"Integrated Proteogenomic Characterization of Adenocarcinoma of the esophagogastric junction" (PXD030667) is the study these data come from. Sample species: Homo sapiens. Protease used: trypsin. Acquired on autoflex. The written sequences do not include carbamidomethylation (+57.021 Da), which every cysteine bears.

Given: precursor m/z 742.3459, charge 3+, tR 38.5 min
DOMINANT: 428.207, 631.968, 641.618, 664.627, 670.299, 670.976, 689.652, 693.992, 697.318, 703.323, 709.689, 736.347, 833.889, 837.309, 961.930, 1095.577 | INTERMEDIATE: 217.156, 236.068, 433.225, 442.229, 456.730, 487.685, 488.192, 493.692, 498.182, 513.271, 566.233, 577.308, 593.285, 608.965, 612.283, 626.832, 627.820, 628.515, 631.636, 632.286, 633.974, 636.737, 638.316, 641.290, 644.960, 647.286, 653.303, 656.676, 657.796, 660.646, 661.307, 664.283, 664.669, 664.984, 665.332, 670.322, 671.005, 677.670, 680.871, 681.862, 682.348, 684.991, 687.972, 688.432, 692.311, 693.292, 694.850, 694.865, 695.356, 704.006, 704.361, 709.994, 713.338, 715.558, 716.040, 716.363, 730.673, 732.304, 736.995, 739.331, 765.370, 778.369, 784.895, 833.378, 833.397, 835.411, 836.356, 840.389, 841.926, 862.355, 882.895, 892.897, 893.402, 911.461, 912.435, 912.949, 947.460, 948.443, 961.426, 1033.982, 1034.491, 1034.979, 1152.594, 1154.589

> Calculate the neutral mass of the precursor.
Neutral mass = 3 × (m/z − 1.00728) = 2224.016 Da.

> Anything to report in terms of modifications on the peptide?
Yes, it bears phosphorylation on S15.

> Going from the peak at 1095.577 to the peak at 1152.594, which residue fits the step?
With a residue mass of 57.021, glycine (G) matches the gap of 57.017.

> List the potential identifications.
{"SASSLNHTILAGVHS[+79.9663]NDHSVV": "high"}

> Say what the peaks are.
217.156 y2
670.322 y6
837.309 y7
487.685 y8(2+)
657.796 y12(2+)
833.397 y15(2+)
660.646 y18(3+)
1033.982 y19(2+)
713.338 y20(3+)
697.318 b7
911.461 b9
1095.577 b11
1152.594 b12
694.865 b14(2+)
778.369 b15(2+)
892.897 b17(2+)
961.426 b18(2+)
739.331 y7-H3PO4
428.207 b5-H2O
912.435 b18-H3PO4(2+)
709.689 parent-H3PO4(3+)
736.347 parent-H2O(3+)
893.402 b17(2+)+i
1034.491 y19(2+)+i